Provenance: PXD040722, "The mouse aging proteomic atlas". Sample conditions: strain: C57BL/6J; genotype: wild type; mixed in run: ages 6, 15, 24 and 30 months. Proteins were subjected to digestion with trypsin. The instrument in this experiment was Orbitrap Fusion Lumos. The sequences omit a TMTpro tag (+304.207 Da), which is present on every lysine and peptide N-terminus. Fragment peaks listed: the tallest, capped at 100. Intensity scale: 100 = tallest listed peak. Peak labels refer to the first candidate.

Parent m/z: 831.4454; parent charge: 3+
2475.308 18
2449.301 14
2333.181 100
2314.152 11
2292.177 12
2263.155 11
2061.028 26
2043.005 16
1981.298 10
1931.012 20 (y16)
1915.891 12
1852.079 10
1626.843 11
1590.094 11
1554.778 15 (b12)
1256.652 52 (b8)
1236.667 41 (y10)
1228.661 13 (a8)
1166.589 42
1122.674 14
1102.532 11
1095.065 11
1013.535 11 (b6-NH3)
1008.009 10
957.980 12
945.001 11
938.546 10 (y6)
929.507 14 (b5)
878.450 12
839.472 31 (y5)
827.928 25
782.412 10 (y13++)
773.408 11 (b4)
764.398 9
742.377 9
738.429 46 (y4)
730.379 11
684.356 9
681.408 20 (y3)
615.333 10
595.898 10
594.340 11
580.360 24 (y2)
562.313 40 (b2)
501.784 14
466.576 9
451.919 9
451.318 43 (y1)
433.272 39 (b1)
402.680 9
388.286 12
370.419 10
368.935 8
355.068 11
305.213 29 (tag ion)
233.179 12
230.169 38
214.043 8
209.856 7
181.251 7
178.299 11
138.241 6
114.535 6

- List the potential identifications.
  QEPNRTPEPGGSVTGTEK (high, 99%)